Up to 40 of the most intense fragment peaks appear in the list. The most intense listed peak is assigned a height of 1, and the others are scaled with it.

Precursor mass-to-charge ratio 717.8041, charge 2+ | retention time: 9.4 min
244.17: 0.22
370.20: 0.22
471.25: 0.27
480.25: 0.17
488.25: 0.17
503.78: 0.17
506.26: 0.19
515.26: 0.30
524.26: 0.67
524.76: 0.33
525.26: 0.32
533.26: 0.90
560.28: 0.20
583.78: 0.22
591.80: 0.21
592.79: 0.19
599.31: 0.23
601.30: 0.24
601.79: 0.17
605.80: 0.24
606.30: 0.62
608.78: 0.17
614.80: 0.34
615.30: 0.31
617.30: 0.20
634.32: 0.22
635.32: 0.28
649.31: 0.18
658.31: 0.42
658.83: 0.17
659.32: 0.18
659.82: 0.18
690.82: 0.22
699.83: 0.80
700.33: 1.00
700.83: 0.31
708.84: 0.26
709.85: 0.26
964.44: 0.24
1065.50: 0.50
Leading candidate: KDDFQDSQTYST
ID confidence: high, 99%
Intensity explained: 40%
Bonds covered: 8 of 11
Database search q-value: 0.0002
Organism: Saccharomyces cerevisiae
Fragment matches: 244.17 (b2), 370.20 (y3), 471.25 (y4), 488.25 (b4-H2O), 506.26 (b4), 533.26 (b9++), 599.31 (y5), 606.30 (a5), 614.80 (b10++), 617.30 (b5-NH3), 634.32 (b5), 658.31 (b11++), 708.84 (precursor-H2O++), 964.44 (b8), 1065.50 (b9)

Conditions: The sample material stems from Saccharomyces cerevisiae. Conditions of this sample: strain: BY4741; material: isolated vacuoles; genotype: wild type; time: stationary phase. Protease for the digest: trypsin. Fragment tolerance: 0.5 m/z.